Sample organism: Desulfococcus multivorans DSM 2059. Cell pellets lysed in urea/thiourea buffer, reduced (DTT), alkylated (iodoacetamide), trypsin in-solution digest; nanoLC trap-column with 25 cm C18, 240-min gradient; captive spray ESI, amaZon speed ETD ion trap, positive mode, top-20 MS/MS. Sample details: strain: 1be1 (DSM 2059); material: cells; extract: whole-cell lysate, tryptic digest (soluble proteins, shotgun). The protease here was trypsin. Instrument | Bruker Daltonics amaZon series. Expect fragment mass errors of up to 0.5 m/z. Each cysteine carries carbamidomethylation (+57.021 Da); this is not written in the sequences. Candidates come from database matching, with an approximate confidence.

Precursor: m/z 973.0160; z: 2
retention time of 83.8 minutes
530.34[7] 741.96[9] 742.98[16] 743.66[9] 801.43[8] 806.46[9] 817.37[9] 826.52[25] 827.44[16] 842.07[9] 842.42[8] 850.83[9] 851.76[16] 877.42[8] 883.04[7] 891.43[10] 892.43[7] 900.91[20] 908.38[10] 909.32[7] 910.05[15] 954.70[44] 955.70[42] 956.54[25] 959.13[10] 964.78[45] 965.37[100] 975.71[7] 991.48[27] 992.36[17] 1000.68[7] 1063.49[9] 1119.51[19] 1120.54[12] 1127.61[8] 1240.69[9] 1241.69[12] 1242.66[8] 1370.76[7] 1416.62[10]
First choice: VSFEIENGDKGPAAANVVK
Confidence: 90%
Modifications: none
Chemical formula: C85H137N23O29
Precursor mass error: +11.4 ppm
Intensity explained: 31%
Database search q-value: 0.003
Observed mass: 1944.017 Da
Ions assigned:
  954.70 y10
  991.48 b9
  826.52 y9
  1119.51 b10
  992.36 b9 isotope
  827.44 y9 isotope
  1120.54 b10 isotope
  806.46 y16++
  1240.69 y13
  741.96 y15++
  801.43 b7-H2O
  530.34 y5